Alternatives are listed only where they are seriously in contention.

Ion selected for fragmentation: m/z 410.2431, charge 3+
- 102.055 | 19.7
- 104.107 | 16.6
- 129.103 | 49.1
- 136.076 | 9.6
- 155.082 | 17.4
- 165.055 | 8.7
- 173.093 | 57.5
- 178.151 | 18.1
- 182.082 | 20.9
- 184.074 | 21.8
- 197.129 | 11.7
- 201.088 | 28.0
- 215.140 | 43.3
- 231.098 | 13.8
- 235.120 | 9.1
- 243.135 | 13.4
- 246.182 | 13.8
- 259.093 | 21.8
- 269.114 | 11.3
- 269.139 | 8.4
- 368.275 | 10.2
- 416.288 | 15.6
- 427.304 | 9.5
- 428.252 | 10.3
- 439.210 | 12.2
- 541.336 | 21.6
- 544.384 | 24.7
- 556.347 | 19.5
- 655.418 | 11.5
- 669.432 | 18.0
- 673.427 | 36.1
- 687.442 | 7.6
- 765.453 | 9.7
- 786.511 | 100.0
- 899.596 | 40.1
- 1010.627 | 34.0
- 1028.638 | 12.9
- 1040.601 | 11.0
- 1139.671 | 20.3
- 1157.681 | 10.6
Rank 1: AEEILEKGLKV [high, 99%]
Formula: C55H97N13O18 | Intensity explained: 63% | Cleavages seen: 8 of 10 | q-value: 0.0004 | Source protein: Large ribosomal subunit protein uL5 (RPL11, P62913) | Order not shown by the fragments: G8-L9, K10-V11
Assignments:
246.182  y2
416.288  y4
544.384  y5
673.427  y6
786.511  y7
899.596  y8
1028.638  y9
1157.681  y10
201.088  b2
655.418  y6-H2O
1010.627  y9-H2O
1139.671  y10-H2O
173.093  a2
215.140  int EI-CO
231.098  int EE-CO
243.135  int EI
259.093  int EE
427.304  int KGLK
428.252  int LEKG
102.055  imm E

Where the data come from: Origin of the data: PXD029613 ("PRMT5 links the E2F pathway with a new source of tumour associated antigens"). The sample under study is from Homo sapiens. The sample: strain: HCT116; material: colon cancer cells. Which protease was used? None; the peptides were measured undigested. Spectrometer: Orbitrap Fusion Lumos.